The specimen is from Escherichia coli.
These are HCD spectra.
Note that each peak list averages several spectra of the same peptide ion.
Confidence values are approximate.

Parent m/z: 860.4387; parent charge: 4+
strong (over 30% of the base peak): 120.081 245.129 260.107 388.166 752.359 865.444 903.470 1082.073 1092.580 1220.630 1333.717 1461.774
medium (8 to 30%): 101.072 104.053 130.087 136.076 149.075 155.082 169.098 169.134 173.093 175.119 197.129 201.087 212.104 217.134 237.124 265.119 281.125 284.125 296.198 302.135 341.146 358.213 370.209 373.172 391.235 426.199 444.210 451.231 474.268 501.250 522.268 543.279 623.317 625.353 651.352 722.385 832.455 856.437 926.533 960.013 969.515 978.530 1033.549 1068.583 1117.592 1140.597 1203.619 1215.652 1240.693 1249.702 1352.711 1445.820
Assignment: ATEAAVSEEFGLAPFLPDQIHFVHSQELLSR (0.90)
Modified residues: none
Theoretical neutral mass: 3437.7256 Da
Intensity explained: 36%
Backbone bonds with an ion: 16 of 30
Annotation:
Q immonium	101.07
F immonium	120.08
b2-H2O	155.08
b2	173.09
y1	175.12
b3-H2O	284.13
b3	302.14
int(PDQ)	341.15
y3-NH3	358.21
b4	373.17
b5-H2O	426.20
b5	444.21
b6	543.28
y7	832.46
y15^2	903.47
y16^2	960.01
y8	969.52
y17^2	1033.55
y9	1068.58
y18^2	1082.07
y19^2	1117.59
y10	1215.65
y11	1352.71